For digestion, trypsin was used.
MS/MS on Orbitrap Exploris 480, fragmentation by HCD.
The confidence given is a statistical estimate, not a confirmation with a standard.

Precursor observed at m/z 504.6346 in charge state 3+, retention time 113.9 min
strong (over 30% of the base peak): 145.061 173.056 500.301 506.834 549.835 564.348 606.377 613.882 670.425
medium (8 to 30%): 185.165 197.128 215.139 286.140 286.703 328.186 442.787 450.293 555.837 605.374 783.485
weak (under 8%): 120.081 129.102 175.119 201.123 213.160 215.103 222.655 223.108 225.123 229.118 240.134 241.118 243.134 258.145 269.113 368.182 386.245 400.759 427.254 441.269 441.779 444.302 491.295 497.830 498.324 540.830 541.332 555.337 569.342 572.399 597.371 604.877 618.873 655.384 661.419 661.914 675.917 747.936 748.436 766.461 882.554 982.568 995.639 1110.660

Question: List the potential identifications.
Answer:
1. (carb)-EIVDLVLDRIRK (prob. 90%)

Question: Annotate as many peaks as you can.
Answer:
  129.102 y1-H2O+
  145.061 a1+
  173.056 b1+
  185.165 int. IV-CO
  201.123 int. DL-CO
  213.160 int. IV
  215.103 int. VD
  229.118 int. DL
  258.145 a2+
  286.140 b2+
  286.703 y4++
  328.186 int. IVD
  400.759 y6++
  427.254 int. VDLV
  441.269 int. IVDL
  441.779 y7-NH3++
  450.293 y7++
  497.830 y8-H2O++
  498.324 y8-NH3++
  506.834 y8++
  555.837 y9-NH3++
  564.348 y9++
  572.399 y4+
  604.877 y10-H2O++
  605.374 y10-NH3++
  613.882 y10++
  661.419 y11-H2O++
  661.914 y11-NH3++
  670.425 y11++
  783.485 y6-NH3+
  882.554 y7-NH3+
  995.639 y8-NH3+
  1110.660 y9-NH3+